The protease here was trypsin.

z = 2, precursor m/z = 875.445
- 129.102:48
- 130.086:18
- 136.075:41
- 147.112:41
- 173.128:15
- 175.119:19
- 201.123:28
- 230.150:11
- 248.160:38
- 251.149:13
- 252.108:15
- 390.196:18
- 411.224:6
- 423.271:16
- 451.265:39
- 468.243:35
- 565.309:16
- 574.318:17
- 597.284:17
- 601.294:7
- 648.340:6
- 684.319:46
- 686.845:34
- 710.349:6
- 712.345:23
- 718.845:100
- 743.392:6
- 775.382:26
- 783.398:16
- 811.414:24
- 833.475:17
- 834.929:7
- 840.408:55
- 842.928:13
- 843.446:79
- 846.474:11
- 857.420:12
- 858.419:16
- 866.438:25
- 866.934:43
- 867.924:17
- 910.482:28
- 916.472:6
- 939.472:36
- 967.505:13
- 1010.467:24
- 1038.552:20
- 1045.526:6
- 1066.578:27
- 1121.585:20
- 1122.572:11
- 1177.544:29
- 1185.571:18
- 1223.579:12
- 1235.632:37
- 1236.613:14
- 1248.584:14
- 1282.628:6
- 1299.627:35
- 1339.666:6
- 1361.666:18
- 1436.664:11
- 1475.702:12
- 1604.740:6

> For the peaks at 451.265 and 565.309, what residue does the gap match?
The observed gap, 114.044, agrees with the residue mass of asparagine (N), 114.043.

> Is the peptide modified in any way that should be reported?
Yes. Present: oxidation on M6.

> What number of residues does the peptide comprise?
Residue count: 16.

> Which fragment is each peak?
y1-H2O = 129.10 | y1-NH3 = 130.09 | imm(Y) = 136.08 | y1 = 147.11 | a2 = 173.13 | b2 = 201.12 | y2-H2O = 230.15 | y2 = 248.16 | internal IH = 251.15 | internal HN = 252.11 | y3 = 411.22 | a4 = 423.27 | b4 = 451.27 | y4 = 468.24 | b5 = 565.31 | y5 = 597.28 | y6 = 684.32 | y13-CH4SO^2 = 686.85 | b6 = 712.35 | y13^2 = 718.85 | y14-CH4SO^2 = 743.39 | y14^2 = 775.38 | y7 = 783.40 | b7 = 811.41 | y8 = 840.41 | p-CH4SO^2 = 843.45 | p-H2O^2 = 866.44 | p-NH3^2 = 866.93 | b8 = 910.48 | y9 = 939.47 | b9 = 967.51 | y10 = 1038.55 | b10 = 1066.58 | y11-CH4SO = 1121.59 | y11 = 1185.57 | y12-CH4SO = 1235.63 | b12 = 1282.63 | y12 = 1299.63 | b13 = 1339.67 | y13 = 1436.66

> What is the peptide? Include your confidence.
- SLIHNM(ox)VVGVSEGYTK 99%